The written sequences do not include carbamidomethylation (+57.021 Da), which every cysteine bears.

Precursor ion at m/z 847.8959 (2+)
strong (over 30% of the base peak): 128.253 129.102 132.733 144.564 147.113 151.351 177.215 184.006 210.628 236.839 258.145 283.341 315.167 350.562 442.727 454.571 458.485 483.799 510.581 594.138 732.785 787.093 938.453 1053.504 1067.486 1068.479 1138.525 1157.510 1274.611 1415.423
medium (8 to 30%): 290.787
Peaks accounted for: 129.102 is y1-H2O, 1138.525 is y10, 258.145 is y2-H2O, 938.453 is y8, 147.113 is y1, 1157.510 is b11, 1067.486 is y9, 315.167 is b3
Top hit: GKENQAEAEAEYVEK
Match probability: 0.90
Modified residues: none; Bonds covered: 6 of 14; Measured neutral mass: 1693.777 Da; Residues the ladder does not order: G1-E3, N4-Q5, A8-E11, Y12-E14

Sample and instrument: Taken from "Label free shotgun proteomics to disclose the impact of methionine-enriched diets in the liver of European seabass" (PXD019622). Sample source (organism): Dicentrarchus labrax. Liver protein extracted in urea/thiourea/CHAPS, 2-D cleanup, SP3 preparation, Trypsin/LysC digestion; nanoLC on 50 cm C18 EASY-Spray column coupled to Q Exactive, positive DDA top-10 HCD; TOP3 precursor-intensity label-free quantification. Experimental condition: material: liver; time: 85 days of feeding. Digestion: trypsin. Analysis was carried out on Q Exactive.